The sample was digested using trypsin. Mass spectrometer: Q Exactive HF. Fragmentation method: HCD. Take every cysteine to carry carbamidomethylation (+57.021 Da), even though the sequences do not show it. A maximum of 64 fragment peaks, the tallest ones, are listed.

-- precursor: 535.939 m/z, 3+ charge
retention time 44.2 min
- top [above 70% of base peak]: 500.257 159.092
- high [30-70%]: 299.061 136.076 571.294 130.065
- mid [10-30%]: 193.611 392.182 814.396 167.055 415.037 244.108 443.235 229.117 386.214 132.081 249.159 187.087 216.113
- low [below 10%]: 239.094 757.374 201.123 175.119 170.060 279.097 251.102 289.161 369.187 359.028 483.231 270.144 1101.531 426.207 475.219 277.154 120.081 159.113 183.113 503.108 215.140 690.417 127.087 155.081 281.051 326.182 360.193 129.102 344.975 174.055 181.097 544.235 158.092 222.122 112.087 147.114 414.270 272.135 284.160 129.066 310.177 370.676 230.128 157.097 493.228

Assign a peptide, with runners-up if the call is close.
IDYITSVGWAGGPGGR, probability 98%

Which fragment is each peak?
500.257 (y6), 159.092 (imm. W), 136.076 (imm. Y), 571.294 (y7), 193.611 (y4 2+), 392.182 (b3), 814.396 (y9), 244.108 (internal-GW), 443.235 (y5), 229.117 (b2), 386.214 (y4), 249.159 (internal-YI-CO), 216.113 (internal-GW-CO), 757.374 (y8), 201.123 (a2), 175.119 (y1), 279.097 (internal-DY), 251.102 (internal-DY-CO), 289.161 (y3), 369.187 (y4-NH3), 483.231 (y6-NH3), 426.207 (y5-NH3), 277.154 (internal-YI), 215.140 (internal-IT), 127.087 (internal-GP-CO), 155.081 (internal-GP), 129.102 (internal-VG-CO), 158.092 (y1-NH3), 222.122 (y5 2+), 112.087 (imm. R-NH3), 272.135 (y3-NH3), 129.066 (internal-AG), 370.676 (y8-NH3 2+), 157.097 (internal-VG), 493.228 (internal-DYIT)

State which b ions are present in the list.
b2 and b3.

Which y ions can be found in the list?
y1, y3, y4, y5, y6, y7, y8 and y9.

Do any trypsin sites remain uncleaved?
It has none.

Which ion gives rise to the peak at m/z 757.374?
The ion y8 gives the peak at m/z 757.374; it corresponds to the last 8 residues (WAGGPGGR), charge 1+.